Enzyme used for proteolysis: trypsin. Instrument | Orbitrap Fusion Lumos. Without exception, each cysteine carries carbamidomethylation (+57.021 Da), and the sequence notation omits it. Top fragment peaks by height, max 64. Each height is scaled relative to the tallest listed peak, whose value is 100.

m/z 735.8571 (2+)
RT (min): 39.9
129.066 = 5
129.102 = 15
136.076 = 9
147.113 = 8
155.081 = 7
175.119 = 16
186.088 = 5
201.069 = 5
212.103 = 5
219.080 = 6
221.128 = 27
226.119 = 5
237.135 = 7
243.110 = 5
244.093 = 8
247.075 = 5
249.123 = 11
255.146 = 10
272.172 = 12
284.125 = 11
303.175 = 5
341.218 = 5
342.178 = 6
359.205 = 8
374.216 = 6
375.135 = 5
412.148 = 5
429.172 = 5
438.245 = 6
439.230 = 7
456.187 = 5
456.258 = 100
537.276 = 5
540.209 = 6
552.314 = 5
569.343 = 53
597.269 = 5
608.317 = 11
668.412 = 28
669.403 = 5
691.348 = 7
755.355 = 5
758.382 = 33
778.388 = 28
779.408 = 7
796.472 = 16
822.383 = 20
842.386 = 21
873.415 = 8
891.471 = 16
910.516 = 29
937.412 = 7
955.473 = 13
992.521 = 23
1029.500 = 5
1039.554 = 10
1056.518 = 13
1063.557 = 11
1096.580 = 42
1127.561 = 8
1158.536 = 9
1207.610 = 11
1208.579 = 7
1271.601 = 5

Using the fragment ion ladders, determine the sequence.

The neutral mass of the precursor (m/z 735.8571, 2+) is 1469.700 Da.

From a start of water plus a proton (19.018), the y ions read from the C-terminal end:
y1 175.119: +156.101 = R
y2 272.172: +97.053 = P
y3 359.205: +87.033 = S
y4 456.258: +97.053 = P
y5 569.343: +113.085 = L/I
y6 668.412: +99.069 = V
y7 796.472: +128.060 = Q
y8 910.516: +114.044 = N
y9 1039.554: +129.038 = E
y10 1096.580: +57.026 = G
Whole peptide (MH+) minus the last y ion: 374.13 = a gap of unknown composition

b ions, from the N-terminus, starting at a proton (1.007):
b2 247.075: +246.068 = a gap that may be D + M (this step gives no order)
b3 375.135: +128.060 = Q

Putting the steps together: [246.068]QGENQVLPSPR. This is not a full sequence. L stands for leucine or isoleucine, which have the same mass.

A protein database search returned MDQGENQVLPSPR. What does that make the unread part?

MD accounts for the 246.068 gap (calc. 246.067).
Total: 1469.693 Da calculated, 1469.700 Da from the precursor.

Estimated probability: 0.99
Peak annotations:
175.12 → y1
186.09 → internal-QG
219.08 → a2
243.11 → internal-NQ
244.09 → internal-DQ
247.08 → b2
255.15 → y2-NH3
272.17 → y2
341.22 → internal-QVL
342.18 → y3-NH3
359.21 → y3
375.14 → b3
429.17 → internal-QGEN
438.25 → y4-H2O
439.23 → y4-NH3
456.26 → y4
552.31 → y5-NH3
569.34 → y5
668.41 → y6
796.47 → y7
910.52 → y8
1039.55 → y9
1096.58 → y10
1207.61 → y11-NH3